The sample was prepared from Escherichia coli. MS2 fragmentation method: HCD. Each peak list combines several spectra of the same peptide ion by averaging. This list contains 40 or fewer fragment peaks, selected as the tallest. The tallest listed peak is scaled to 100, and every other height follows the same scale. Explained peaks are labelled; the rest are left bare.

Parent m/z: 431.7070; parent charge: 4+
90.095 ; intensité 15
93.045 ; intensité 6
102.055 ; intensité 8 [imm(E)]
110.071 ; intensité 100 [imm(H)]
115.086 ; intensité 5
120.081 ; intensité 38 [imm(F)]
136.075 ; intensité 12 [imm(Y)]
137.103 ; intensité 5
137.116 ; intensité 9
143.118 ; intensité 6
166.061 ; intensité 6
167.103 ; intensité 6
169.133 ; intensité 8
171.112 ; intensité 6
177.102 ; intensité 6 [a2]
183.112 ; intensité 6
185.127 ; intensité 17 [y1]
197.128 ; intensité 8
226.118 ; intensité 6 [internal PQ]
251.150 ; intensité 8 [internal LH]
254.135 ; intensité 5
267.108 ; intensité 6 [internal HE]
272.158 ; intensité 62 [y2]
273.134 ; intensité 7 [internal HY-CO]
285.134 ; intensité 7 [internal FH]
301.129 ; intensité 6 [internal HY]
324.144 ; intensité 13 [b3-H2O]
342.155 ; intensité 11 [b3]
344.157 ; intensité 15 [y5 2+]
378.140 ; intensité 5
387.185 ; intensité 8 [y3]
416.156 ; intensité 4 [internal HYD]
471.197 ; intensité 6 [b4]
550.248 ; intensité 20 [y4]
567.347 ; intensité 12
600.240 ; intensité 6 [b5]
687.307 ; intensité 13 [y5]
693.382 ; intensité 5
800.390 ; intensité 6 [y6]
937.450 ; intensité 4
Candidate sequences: {"GFHEEPQVLHYDSR[+10.0083]": 0.99}
PTMs: a heavy SILAC label on R14
Molecular formula: C70[13C]6H108N18[15N]4O24
Matched intensity: 77%
Bonds covered: 9 of 13
Source protein: Methionine aminopeptidase (map, P0AE18)
Residues: 176-189
Species: Escherichia coli
Order not shown by the fragments: G1-H3, P6-V8